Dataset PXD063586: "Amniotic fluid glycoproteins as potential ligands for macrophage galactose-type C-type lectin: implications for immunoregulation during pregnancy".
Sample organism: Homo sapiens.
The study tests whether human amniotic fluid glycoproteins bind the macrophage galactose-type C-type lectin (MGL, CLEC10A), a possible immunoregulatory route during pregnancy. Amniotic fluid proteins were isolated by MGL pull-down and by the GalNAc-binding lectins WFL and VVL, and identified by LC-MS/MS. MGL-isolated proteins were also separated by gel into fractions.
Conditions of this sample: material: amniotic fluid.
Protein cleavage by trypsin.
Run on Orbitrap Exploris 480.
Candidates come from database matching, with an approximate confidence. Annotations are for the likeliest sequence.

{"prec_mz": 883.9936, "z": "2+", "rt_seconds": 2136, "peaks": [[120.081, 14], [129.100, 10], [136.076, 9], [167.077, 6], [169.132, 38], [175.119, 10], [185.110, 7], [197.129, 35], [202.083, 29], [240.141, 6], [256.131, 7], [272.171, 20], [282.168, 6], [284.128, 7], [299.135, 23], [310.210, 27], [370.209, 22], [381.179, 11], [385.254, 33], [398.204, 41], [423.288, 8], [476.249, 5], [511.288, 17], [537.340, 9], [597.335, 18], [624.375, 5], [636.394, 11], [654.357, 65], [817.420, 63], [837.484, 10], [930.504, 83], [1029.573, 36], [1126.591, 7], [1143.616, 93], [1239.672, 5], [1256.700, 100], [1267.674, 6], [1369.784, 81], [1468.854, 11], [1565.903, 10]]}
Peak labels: 136.08: imm. Y, 175.12: y_1, 197.13: int. PV, 202.08: b_2, 272.17: y_2, 299.14: b_3, 310.21: int. PVI, 370.21: a_4, 381.18: b_4-NH3, 385.25: y_3, 398.20: b_4, 511.29: b_5, 537.34: int. PVILN, 597.34: y_5, 624.38: b_6, 654.36: y_6, 817.42: y_7, 837.48: b_8, 930.50: y_8, 1029.57: y_9, 1126.59: y_10-NH3, 1143.62: y_10, 1239.67: y_11-NH3, 1256.70: y_11, 1369.78: y_12, 1468.85: y_13, 1565.90: y_14
Top hit: SNPVILNVLYGPDLPR, secure
Modified residues: none | Calculated mass: 1765.9727 Da | Explained intensity: 87% | Bond coverage: 13 of 15 | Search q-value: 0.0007 | From protein: Pregnancy-specific beta-1-glycoprotein 9 (PSG9, Q00887) | Position in protein: 321-336 | Neutral mass: 1765.973 Da | Residues the ladder does not order: S1-N2, P12-D13